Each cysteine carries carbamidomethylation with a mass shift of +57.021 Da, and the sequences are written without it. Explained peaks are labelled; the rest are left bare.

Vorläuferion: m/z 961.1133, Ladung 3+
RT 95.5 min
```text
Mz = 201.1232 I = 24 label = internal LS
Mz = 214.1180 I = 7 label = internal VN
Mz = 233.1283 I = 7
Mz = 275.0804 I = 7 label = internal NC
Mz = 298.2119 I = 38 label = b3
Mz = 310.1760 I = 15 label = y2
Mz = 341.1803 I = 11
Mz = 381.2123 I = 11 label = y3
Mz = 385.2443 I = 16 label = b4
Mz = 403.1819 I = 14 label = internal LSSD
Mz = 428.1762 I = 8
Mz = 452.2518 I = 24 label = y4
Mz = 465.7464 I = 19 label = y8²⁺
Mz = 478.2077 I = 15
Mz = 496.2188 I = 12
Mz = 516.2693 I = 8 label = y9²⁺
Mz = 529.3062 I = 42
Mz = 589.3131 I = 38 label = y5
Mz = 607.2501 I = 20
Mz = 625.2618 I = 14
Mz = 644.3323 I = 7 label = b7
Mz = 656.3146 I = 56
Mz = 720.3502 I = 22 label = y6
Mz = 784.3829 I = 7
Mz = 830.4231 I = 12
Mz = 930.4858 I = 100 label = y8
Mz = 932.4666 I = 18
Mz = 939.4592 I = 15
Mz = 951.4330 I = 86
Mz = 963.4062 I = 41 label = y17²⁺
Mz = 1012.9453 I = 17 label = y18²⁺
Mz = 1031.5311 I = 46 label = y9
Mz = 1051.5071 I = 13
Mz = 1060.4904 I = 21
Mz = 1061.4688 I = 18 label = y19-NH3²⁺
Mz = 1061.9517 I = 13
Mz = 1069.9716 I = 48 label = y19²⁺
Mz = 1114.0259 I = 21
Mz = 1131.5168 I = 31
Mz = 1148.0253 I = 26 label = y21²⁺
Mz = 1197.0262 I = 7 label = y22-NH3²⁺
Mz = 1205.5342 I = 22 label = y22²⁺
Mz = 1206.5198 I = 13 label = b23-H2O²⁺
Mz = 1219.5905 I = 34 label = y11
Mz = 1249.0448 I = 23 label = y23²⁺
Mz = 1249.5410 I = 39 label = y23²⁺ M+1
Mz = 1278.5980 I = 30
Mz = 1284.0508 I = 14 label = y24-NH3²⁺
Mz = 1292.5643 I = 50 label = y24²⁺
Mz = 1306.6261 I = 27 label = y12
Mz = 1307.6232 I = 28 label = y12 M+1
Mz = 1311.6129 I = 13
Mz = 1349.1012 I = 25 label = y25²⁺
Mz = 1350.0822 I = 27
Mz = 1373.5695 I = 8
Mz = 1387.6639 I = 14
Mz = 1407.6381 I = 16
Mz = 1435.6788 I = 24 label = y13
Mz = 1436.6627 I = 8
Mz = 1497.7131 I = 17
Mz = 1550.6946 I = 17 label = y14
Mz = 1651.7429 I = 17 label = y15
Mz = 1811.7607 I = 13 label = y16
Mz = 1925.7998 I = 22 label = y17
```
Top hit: AILSSDGVNVNCTDESGMTPLMHAAYK [secure]
PTMs: only the fixed ones; Chemical formula: C120H193N33O43S3; Monoisotopic mass: 2880.3092 Da; Precursor mass error: +3.1 ppm; Source protein: MYND-type domain-containing protein (NEMVEDRAFT_v1g196111, A7RER7); Residues: 25-51; Species: Nematostella vectensis; Measured neutral mass: 2880.318 Da; Order taken from the database: A1-I2, G17-M18, P20-L21, Y26-K27

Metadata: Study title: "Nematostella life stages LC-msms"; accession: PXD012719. Species: Nematostella vectensis. The proteins underwent trypsin digestion. The instrument was Q Exactive, and the fragmentation method was HCD.